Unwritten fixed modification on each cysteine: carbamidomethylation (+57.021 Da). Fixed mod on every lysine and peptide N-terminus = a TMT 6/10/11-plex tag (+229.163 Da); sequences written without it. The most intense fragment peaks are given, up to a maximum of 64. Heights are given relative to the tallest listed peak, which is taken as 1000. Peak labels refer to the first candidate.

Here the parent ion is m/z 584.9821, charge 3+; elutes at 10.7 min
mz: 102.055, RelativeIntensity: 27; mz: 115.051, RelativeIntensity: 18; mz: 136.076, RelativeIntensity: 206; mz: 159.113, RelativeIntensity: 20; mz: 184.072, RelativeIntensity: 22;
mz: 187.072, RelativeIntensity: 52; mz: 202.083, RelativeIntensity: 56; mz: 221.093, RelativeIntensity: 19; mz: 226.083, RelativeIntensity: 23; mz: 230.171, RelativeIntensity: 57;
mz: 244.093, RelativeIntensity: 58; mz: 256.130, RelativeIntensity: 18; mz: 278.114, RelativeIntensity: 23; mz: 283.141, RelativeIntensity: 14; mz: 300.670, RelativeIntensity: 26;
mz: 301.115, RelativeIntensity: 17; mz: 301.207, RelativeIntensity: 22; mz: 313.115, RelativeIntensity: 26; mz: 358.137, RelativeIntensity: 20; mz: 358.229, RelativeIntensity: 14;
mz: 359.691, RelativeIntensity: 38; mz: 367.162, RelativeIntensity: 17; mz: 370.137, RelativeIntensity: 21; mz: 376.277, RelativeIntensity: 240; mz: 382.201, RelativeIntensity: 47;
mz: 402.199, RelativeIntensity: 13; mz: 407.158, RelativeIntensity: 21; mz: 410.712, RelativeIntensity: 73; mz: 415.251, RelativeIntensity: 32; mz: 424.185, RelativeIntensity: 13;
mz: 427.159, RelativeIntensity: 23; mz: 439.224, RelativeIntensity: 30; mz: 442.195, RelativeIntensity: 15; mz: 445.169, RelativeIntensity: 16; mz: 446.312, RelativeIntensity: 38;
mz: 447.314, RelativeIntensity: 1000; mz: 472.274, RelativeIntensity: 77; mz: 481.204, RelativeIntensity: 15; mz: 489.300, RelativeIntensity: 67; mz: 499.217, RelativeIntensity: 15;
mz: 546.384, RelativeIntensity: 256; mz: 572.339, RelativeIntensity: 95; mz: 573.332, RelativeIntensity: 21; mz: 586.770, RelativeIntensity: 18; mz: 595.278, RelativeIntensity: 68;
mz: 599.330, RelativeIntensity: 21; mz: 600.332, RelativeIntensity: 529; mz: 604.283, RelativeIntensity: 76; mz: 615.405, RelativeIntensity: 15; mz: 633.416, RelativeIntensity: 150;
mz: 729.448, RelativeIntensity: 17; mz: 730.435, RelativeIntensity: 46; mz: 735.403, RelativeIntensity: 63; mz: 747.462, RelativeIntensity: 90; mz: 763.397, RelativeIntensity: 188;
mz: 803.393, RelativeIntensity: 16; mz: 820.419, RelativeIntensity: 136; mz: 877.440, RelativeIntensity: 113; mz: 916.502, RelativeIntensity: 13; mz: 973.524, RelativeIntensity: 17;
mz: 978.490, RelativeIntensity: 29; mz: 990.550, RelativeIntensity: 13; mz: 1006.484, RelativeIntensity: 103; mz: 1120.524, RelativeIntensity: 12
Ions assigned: 102.055 is imm E | 115.051 is int(GG) | 136.076 is imm Y | 184.072 is int(NS-18) | 187.072 is int(GE) | 202.083 is int(NS) | 221.093 is int(YG) | 226.083 is int(EN-18) | 230.171 is cleaved tag | 244.093 is int(EN) | 278.114 is int(YGG) | 301.115 is int(GEN) | 301.207 is b1 | 358.137 is int(GGEN) | 358.229 is b2 | 376.277 is y1 | 407.158 is int(YGGE) | 415.251 is b3 | 447.314 is y2 | 472.274 is b4 | 546.384 is y3 | 572.339 is a5 | 600.332 is b5 | 615.405 is y4-18 | 633.416 is y4 | 729.448 is y5-18 | 730.435 is y5-17 | 735.403 is a6 | 747.462 is y5 | 763.397 is b6 | 803.393 is b7-17 | 820.419 is b7 | 877.440 is b8 | 916.502 is y7-17 | 973.524 is y8-17 | 978.490 is a9 | 990.550 is y8 | 1006.484 is b9 | 1120.524 is b10
Putative peptide: AGGGQYGGENSVAK
Estimated confidence: 99%
Runners-up: none found
Molecular formula: C69[13C]8H123N19[15N]2O25 | Theoretical neutral mass: 1751.9208 Da | Explained intensity: 84% | Bonds covered: 13 of 13 | Source protein: Uncharacterized protein (CHLRE_13g577352v5, A0A2K3D081) | Position in protein: 1422-1435 | Species: Chlamydomonas reinhardtii | Observed mass: 1751.924 Da

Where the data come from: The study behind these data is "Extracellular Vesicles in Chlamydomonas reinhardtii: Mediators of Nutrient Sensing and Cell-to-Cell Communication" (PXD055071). Organism: Chlamydomonas reinhardtii. The sample: material: extracellular vesicles from culture medium. Proteins were subjected to digestion with trypsin. The instrument was Orbitrap Fusion, and the fragmentation method was HCD.